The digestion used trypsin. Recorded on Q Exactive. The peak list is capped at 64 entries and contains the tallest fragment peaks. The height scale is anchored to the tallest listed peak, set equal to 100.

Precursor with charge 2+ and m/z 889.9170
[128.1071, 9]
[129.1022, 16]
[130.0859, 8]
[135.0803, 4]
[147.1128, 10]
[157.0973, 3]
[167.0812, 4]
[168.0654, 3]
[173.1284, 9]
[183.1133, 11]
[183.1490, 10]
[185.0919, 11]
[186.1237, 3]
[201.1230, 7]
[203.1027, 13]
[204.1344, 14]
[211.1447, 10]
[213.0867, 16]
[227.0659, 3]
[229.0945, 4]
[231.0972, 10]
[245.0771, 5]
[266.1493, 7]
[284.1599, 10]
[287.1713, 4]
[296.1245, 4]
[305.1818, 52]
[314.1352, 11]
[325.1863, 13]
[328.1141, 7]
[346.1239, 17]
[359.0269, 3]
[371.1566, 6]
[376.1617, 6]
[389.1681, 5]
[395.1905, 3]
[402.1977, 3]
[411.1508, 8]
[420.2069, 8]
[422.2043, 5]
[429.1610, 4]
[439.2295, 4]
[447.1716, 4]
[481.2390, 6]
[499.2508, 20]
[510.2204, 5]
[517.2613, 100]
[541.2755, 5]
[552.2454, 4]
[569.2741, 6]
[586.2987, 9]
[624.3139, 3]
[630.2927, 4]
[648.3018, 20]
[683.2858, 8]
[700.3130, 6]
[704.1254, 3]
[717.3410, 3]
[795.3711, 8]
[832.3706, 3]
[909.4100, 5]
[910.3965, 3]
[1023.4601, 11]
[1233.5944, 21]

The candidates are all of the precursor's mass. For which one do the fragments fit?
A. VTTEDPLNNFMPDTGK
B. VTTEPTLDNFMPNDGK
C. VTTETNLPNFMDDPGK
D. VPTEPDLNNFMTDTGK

Candidate A, VTTEDPLNNFMPDTGK.

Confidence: near certain
Peak annotations: 129.1022 = y1-18; 130.0859 = y1-17; 147.1128 = y1; 173.1284 = a2; 183.1133 = b2-18; 183.1490 = int PL-28; 185.0919 = int DP-28; 186.1237 = y2-18; 201.1230 = b2; 203.1027 = int TT; 204.1344 = y2; 211.1447 = int PL; 213.0867 = int DP; 227.0659 = int ED-18; 229.0945 = int NN; 231.0972 = int TE; 245.0771 = int ED; 284.1599 = b3-18; 287.1713 = y3-18; 296.1245 = int PDT-18; 305.1818 = y3; 314.1352 = int PDT; 325.1863 = int PLN; 328.1141 = int TED-18; 346.1239 = int TED; 371.1566 = int PDTG; 376.1617 = int NNF; 402.1977 = y4-18; 420.2069 = y4; 439.2295 = int PLNN; 447.1716 = int TTED; 499.2508 = y5-18; 517.2613 = y5; 586.2987 = int PLNNF; 630.2927 = y6-18; 648.3018 = y6; 717.3410 = int PLNNFM; 795.3711 = y7; 909.4100 = y8; 1023.4601 = y9; 1233.5944 = y11